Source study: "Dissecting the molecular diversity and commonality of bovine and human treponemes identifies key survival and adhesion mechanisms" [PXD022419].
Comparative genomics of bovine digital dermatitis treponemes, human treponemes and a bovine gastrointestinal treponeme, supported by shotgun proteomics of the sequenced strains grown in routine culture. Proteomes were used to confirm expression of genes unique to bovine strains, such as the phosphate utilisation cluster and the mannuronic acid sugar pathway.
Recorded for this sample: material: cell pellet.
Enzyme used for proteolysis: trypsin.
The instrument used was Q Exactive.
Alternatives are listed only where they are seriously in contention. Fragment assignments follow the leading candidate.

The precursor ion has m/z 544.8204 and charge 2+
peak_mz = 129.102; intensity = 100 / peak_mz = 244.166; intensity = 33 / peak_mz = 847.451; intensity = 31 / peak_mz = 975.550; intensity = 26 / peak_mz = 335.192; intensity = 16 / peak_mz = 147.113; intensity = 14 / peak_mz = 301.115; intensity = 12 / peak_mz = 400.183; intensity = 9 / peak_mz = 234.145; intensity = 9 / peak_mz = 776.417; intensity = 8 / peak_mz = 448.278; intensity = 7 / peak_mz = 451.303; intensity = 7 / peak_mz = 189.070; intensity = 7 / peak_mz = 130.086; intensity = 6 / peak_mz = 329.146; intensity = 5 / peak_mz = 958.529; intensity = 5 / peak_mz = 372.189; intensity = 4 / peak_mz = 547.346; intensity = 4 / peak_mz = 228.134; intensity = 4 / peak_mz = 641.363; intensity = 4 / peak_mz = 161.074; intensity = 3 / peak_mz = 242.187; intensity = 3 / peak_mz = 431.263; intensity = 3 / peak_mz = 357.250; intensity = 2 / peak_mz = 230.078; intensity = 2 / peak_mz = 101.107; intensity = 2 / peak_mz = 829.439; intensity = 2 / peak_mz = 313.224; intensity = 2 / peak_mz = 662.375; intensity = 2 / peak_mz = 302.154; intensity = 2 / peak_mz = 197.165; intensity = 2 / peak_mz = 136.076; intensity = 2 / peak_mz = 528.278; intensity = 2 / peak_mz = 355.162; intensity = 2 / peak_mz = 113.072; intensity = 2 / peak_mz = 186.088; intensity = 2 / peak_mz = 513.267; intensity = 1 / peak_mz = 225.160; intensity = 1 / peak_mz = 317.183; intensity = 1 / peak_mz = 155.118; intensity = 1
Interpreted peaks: y1 +K (147.113), y2 +S (234.145), y3 +T (335.192), y4 +I (448.278), y5 +V (547.346), y6 +D (662.375), y7 +N (776.417), y8 +A (847.451), y9 +K (975.550), b2 +IK (242.187), b3 +A (313.224), b6 +NDV (641.363), y1-H2O (129.102), y1-NH3 (130.086), y3-H2O (317.183), y8-H2O (829.439), y9-NH3 (958.529), b2-NH3 (225.160), internal AN (186.088), internal ND (230.078), internal AND (301.115), internal NDV (329.146), internal ANDV (400.183), immonium K (101.107)
Peptide: IKANDVITSK
Estimated confidence: confident
Mass error: +2.3 ppm
Bond coverage: 9 of 9
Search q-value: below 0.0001
Precursor neutral mass: 1087.626 Da
Order taken from the database: none